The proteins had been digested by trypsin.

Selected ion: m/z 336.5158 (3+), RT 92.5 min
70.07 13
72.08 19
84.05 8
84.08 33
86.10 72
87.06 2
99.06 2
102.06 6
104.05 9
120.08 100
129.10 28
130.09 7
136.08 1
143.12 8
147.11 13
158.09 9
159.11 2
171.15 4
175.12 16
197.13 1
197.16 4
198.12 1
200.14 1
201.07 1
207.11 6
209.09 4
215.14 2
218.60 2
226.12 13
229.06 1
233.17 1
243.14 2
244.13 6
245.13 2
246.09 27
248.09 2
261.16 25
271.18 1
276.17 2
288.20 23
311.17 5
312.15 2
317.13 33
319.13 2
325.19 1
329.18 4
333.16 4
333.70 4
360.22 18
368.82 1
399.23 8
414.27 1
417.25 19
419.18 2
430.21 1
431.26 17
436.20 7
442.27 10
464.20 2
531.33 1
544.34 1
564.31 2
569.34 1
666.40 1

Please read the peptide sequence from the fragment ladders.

With m/z 336.5158 and charge 3+, the precursor has a neutral mass of 1006.526 Da.

Take water plus a proton (19.018) as the start and read the y series from the C-terminus:
y1 147.11: +128.09 = K
y2 261.16: +114.05 = N
y3 360.22: +99.06 = V
y4 431.26: +71.04 = A
MH+ - last y ion: 576.27 = an unread stretch

b series, N-terminal end first, starting from the mass of a proton (1.007):
b2 246.09: +245.08 = perhaps M + N (order unknown)
b3 317.13: +71.04 = A
b4 464.20: +147.07 = F

b 464.20 plus y 431.26 differs from the neutral mass plus two protons by 113.08 = L/I

Reading, N- to C-terminus: {245.08}AFLAVNK (unresolved stretches are given as masses). L is written for L/I.

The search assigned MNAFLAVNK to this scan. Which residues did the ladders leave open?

The gap of 245.08 is MN, calculated 245.083.
Peptide mass: 1006.527 Da (calculated).

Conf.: 99%
Annotation: 147.11 (y1) | 261.16 (y2) | 360.22 (y3) | 431.26 (y4) | 246.09 (b2) | 317.13 (b3) | 464.20 (b4) | 129.10 (y1-H2O) | 130.09 (y1-NH3) | 243.14 (y2-H2O) | 244.13 (y2-NH3) | 229.06 (b2-NH3) | 436.20 (a4) | 333.16 (internal-NAF) | 72.08 (imm. V) | 84.08 (imm. K-NH3) | 86.10 (imm. L/I) | 87.06 (imm. N) | 104.05 (imm. M) | 120.08 (imm. F)
Further peaks fit a co-eluting peptide: KAELFELR (3+), giving 175.12 (y1) | 200.14 (b2) | 288.20 (y2) | 329.18 (b3) | 417.25 (y3) | 442.27 (b4) | 564.31 (y4)